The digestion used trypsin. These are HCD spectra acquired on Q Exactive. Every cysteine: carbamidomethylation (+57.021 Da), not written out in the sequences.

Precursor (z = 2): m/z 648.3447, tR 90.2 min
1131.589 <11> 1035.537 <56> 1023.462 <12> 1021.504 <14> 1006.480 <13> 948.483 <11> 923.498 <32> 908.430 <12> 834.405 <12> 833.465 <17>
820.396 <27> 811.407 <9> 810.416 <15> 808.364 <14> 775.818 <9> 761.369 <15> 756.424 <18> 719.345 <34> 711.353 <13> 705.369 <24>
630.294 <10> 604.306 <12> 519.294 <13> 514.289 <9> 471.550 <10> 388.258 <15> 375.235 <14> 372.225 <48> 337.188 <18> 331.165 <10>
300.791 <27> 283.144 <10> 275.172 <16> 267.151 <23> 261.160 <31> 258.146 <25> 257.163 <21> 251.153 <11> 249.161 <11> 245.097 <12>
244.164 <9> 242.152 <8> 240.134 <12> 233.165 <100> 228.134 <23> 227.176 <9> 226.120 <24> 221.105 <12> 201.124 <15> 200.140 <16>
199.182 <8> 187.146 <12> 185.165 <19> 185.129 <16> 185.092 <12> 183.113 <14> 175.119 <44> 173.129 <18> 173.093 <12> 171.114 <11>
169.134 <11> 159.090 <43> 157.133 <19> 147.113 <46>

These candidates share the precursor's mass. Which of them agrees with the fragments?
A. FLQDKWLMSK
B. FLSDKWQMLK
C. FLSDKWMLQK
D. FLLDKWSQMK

The answer is FLSDKWMLQK, option C. b and y ions matched to peaks: 3 for A, 7 for B, 11 for C and 3 for D.

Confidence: 0.99
Assigned peaks:
  147.113 y1
  275.172 y2
  388.258 y3
  519.294 y4
  705.369 y5
  833.465 y6
  948.483 y7
  1035.537 y8
  261.160 b2
  908.430 b7
  1021.504 b8
  258.146 y2-17
  1131.589 y9-17
  233.165 a2
  159.090 W immonium